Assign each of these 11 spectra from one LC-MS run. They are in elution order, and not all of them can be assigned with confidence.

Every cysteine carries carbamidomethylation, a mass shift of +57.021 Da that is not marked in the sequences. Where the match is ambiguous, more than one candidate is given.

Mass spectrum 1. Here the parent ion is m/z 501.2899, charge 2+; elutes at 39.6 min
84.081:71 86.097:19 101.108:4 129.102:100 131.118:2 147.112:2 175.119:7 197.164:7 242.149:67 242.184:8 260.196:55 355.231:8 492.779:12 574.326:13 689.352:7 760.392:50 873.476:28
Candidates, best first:
1. KLADSQALR [0.99]
Molecular formula: C42H76N14O14 | Protein's organism: Pseudomonas putida | Observed mass: 1000.565 Da
Labelled peaks: immonium K-NH3 84.081; y7+ 760.392; y8+ 873.476; immonium L/I 86.097; y5+ 574.326; parent-NH3++ 492.779; b2+ 242.184; y6+ 689.352; y1+ 175.119; a1+ 101.108

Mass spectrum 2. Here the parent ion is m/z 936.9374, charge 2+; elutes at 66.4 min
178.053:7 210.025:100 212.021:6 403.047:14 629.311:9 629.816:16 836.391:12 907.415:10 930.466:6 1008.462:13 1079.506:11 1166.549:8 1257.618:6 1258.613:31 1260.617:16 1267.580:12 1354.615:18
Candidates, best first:
1. FGVSQSTSATASSAGGASSGR [0.90]
Molecular formula: C74H121N25O32 | Protein's organism: Pseudomonas putida | Observed mass: 1871.860 Da
Labelled peaks: y16+ 1354.615; y12+ 1008.462; y10+ 836.391; y15+ 1267.580; y13+ 1079.506; y11+ 907.415; y14+ 1166.549

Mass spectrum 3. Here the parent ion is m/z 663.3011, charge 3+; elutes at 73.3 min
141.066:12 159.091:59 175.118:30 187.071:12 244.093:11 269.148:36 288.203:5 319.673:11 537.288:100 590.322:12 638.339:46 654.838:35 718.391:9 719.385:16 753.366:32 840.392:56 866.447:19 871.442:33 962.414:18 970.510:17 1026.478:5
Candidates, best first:
1. ADFDQKQEWSDTPQHR [0.90]
Molecular formula: C85H122N26O30 | Protein's organism: Pseudomonas putida | Observed mass: 1986.881 Da
Labelled peaks: y4+ 537.288; immonium W 159.091; y7+ 840.392; y5+ 638.339; y4++ 269.148; y6+ 753.366; y1+ 175.118; b8+ 962.414; b2+ 187.071; y5++ 319.673; int DQ 244.093; y8+ 1026.478

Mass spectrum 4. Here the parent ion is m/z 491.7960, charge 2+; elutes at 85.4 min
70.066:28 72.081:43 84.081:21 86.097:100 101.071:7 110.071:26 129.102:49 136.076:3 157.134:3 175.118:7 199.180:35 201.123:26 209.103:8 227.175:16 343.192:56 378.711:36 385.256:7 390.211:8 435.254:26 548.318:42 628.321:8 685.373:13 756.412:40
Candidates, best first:
1. ILAHYLPR [0.99]
Molecular formula: C47H75N13O10 | Protein's organism: Pseudomonas putida | Observed mass: 981.577 Da
Labelled peaks: immonium L/I 86.097; y5++ 343.192; y4+ 548.318; y6+ 756.412; y6++ 378.711; a2+ 199.180; immonium P 70.066; immonium H 110.071; y7++ 435.254; b2+ 227.175; y5+ 685.373; int AH 209.103; y1+ 175.118; y3+ 385.256; immonium Y 136.076

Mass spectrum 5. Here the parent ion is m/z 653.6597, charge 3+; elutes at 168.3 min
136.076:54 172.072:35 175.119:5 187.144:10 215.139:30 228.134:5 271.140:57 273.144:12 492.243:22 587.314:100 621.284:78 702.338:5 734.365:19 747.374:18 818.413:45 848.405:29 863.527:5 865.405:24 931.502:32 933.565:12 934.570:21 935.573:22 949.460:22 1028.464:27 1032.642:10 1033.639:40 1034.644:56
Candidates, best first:
1. RDFTINALYYDPVSER [0.90]
Molecular formula: C88H131N23O28 | Protein's organism: Pseudomonas putida | Observed mass: 1957.957 Da
Labelled peaks: y5+ 587.314; immonium Y 136.076; b7+ 818.413; b8+ 931.502; y8+ 1028.464; y7+ 865.405; b6+ 747.374; y6+ 702.338; y1+ 175.119

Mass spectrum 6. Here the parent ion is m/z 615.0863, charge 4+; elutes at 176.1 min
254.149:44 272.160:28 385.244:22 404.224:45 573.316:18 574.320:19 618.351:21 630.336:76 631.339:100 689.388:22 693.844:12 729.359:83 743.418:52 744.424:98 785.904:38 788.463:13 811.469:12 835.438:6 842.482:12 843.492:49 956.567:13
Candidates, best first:
1. THGSALFTRGETQALVVATLGTAR [0.90]
Molecular formula: C106H177N33O34 | Protein's organism: Pseudomonas putida | Observed mass: 2456.316 Da
Labelled peaks: b14++ 729.359; y4+ 404.224; int SAL-H2O 254.149; b15++ 785.904; int SAL 272.160; y7+ 689.388; int VATL 385.244; y6+ 618.351; y8+ 788.463; b13++ 693.844; b16++ 835.438

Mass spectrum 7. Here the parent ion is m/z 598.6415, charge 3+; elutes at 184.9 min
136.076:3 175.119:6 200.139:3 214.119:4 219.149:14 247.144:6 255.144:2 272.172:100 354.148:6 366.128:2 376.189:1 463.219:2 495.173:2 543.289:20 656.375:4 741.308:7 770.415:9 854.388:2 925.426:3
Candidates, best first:
1. FVESYDIAVNLGVDPR [0.99]
Molecular formula: C81H124N20O26 | Protein's organism: Pseudomonas putida | Observed mass: 1792.903 Da
Labelled peaks: y2+ 272.172; y5+ 543.289; a2+ 219.149; y7+ 770.415; b6+ 741.308; y1+ 175.119; b2+ 247.144; y6+ 656.375; int VN 214.119; b8+ 925.426; immonium Y 136.076; int SYD 366.128; b4+ 463.219; y2-NH3+ 255.144; b7+ 854.388; int ESYD 495.173; b3+ 376.189

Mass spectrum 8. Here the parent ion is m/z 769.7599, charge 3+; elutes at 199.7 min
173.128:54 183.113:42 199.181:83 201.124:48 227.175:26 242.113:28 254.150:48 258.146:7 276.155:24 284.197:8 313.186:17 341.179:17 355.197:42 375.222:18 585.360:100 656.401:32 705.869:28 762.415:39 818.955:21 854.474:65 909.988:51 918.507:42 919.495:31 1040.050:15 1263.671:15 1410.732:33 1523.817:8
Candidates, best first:
1. LSATVQALLFENNHLAPIVEK [0.99]
Molecular formula: C105H171N27O31 | Protein's organism: Pseudomonas putida | Observed mass: 2306.258 Da
Labelled peaks: y5+ 585.360; int LL-CO 199.181; y15++ 854.474; a2+ 173.128; y16-NH3++ 909.988; b3-H2O+ 254.150; b2+ 201.124; b2-H2O+ 183.113; b4-H2O+ 355.197; y16++ 918.507; y13++ 762.415; y12+ 1410.732; y6+ 656.401; y12++ 705.869; int LL 227.175; y2+ 276.155; y14++ 818.955; y3+ 375.222; int QAL 313.186; y11+ 1263.671; y13+ 1523.817; y2-H2O+ 258.146

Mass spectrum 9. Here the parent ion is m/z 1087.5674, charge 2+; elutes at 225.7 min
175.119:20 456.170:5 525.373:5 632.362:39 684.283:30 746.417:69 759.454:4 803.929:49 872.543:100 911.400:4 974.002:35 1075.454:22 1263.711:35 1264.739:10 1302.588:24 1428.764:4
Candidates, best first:
1. LNPQDDLDYLDIPAFLRR [0.90]
Molecular formula: C98H152N26O30 | Protein's organism: Pseudomonas putida | Observed mass: 2173.120 Da
Labelled peaks: y7+ 872.543; y12++ 746.417; y13++ 803.929; y10++ 632.362; y10+ 1263.711; y16++ 974.002; int PQDDLD 684.283; b11+ 1302.588; y1+ 175.119; int PQDD 456.170; y6+ 759.454; b8+ 911.400

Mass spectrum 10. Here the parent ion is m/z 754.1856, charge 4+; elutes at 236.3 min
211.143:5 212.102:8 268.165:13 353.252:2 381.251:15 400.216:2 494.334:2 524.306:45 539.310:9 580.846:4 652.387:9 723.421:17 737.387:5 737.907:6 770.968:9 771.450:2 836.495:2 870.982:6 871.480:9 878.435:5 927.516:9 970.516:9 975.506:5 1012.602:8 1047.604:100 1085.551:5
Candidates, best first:
1. DGKVESQLIDFKLPVAIIPNLAIHLNR [0.80]
2. DGKVESQLIDFKLPIAVIPNLAIHLNR [0.05]
Observed mass: 3012.713 Da
Labelled peaks (top candidate): y9+ 1047.604; y9++ 524.306; y6+ 723.421; int LPVA 381.251; int PVA 268.165; b16++ isotope 871.480; b17++ 927.516; y14++ 770.968; y4+ 539.310; y5+ 652.387; b9+ 970.516; int PN 212.102; b16++ 870.982; b13++ 737.387; int LP 211.143; b10+ 1085.551; y10++ 580.846; int PVAII 494.334; b4+ 400.216; y7+ 836.495

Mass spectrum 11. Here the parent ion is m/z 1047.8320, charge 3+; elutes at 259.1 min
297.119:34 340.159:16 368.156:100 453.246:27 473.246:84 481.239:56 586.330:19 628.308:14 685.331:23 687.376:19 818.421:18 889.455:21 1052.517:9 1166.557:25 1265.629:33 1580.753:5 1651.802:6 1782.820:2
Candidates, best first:
1. [Gln->pyro-Glu]-QGAGAIFGLGQSSMAMADTVVNYAMTLPNSR [0.99]
Molecular formula: C134H213N37O44S3 | Protein's organism: Pseudomonas putida | Observed mass: 3140.474 Da
Labelled peaks: b5+ 368.156; y4+ 473.246; b6+ 481.239; b4+ 297.119; y11+ 1265.629; a6+ 453.246; y10+ 1166.557; b8+ 685.331; y8+ 889.455; y5+ 586.330; y6+ 687.376; y7+ 818.421; a5+ 340.159; b7+ 628.308; y9+ 1052.517; y15+ 1651.802

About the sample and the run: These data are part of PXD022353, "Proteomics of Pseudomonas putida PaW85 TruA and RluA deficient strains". The biological source of the sample is Pseudomonas putida KT2440. Sample conditions: strain: PaW85 (KT2440 isogenic); material: whole cells; genotype: rluA deletion; medium: M9 glucose + casamino acids; time: mid-log phase. Digestion: trypsin. Spectra were acquired on LTQ Orbitrap XL.